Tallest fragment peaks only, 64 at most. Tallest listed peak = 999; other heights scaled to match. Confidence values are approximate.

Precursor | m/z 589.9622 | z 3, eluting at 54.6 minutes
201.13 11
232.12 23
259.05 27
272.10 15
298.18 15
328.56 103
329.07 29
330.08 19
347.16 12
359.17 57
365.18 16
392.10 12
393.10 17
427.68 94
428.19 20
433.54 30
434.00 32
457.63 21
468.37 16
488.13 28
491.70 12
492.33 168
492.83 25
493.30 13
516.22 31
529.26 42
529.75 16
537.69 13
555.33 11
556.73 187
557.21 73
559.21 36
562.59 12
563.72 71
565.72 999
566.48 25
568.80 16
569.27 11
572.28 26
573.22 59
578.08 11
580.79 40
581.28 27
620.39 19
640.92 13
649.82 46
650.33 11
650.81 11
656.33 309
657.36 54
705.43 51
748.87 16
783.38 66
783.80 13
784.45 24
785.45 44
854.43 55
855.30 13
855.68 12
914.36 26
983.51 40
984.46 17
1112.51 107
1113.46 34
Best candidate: [+304.2071]-LDSYAEEPAESPR (99%)
Mods: a TMTpro tag on the N-terminus | Formula: C70[13C]7H119N17[15N]2O28 | Monoisotopic mass: 1766.8647 Da | Precursor mass error: +0.0 ppm | Share of listed intensity explained: 72% | Source protein: Ribosomal RNA small subunit methyltransferase E (KY5_2667c, A0A291Q875) | Organism: Streptomyces formicae | Residues whose order the peaks leave open: L1-Y4, S11-R13
Fragment matches: 565.72 y10-H2O++, 656.33 y6, 556.73 b7++, 492.33 b6++, 1112.51 b7, 328.56 y6++, 427.68 b5++, 783.38 b4, 359.17 y3, 854.43 b5, 657.36 y6 13C, 705.43 b10++, 785.45 y7, 983.51 b6, 559.21 y5, 1113.46 b7 13C, 488.13 y4, 914.36 y8, 457.63 y8++, 984.46 b6 13C, 855.30 b5 13C

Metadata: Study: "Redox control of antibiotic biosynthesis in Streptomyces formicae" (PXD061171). Organism(s): Streptomyces formicae. Conditions of this sample: material: whole-cell biomass; medium: SFM agar; time: 5 days growth. Digestion: trypsin. MS2 spectra: CID, acquired on Orbitrap Eclipse. The fragment scans are low resolution (about ±0.5 m/z).